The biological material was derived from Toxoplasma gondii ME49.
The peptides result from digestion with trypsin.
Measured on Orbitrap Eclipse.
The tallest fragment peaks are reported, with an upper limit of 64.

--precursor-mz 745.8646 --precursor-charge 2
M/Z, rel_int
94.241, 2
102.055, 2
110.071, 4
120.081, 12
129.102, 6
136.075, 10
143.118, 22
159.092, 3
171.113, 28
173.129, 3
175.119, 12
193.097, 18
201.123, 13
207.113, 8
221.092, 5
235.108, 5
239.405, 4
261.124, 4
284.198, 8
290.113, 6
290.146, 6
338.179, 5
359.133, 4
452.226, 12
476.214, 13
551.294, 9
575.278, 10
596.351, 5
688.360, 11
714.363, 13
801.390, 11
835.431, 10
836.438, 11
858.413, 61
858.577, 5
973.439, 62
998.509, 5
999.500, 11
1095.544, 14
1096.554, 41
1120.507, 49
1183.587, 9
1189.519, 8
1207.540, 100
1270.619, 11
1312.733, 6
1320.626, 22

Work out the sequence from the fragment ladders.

Converting the precursor at m/z 745.8646 (2+) to neutral mass gives 1489.715 Da.

y series | from C-terminus | start H2O + H+ (19.018):
y1 175.119: +156.101 = R
y2 338.179: +163.060 = Y
y3 452.226: +114.047 = N
y4 551.294: +99.068 = V
y5 714.363: +163.069 = Y
y6 801.390: +87.027 = S
y7 858.413: +57.023 = G
y8 973.439: +115.026 = D
y9 1120.507: +147.068 = F
y10 1207.540: +87.033 = S
y11 1320.626: +113.086 = L/I
Beyond the last y ion, up to the whole peptide (MH+): 170.10 = a gap (could be A + V, or G + L/I, in either order)

For the b series, read from the N-terminus and start from a proton (1.007):
b2 171.113: +170.106 = a gap (could be A + V, or G + L/I, in either order)
b3 284.198: +113.085 = L/I

What the steps support is {170.106}LSFDGSYVNYR; they leave the rest open. Leu and Ile weigh the same, so both are written L.

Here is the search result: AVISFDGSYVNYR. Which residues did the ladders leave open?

170.106 Da is AV, whose residues add up to 170.106.
Total: 1489.720 Da calculated, 1489.715 Da from the precursor.

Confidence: high
Fragment matches: 1207.54 (y10), 973.44 (y8), 858.41 (y7), 1120.51 (y9), 171.11 (b2), 143.12 (a2), 1320.63 (y11), 714.36 (y5), 201.12 (IS internal), 452.23 (y3), 175.12 (y1), 120.08 (imm F), 801.39 (y6), 136.08 (imm Y), 551.29 (y4), 284.20 (b3), 1189.52 (y10-H2O), 207.11 (SF-CO internal), 338.18 (y2), 235.11 (SF internal), 173.13 (IS-CO internal)
Probable second peptide in the scan: GYSSPYFLVGEDR [z=2] - 221.09 (b2), 290.15 (y2), 476.21 (y4), 575.28 (y5), 688.36 (y6), 835.43 (y7), 1095.54 (y9)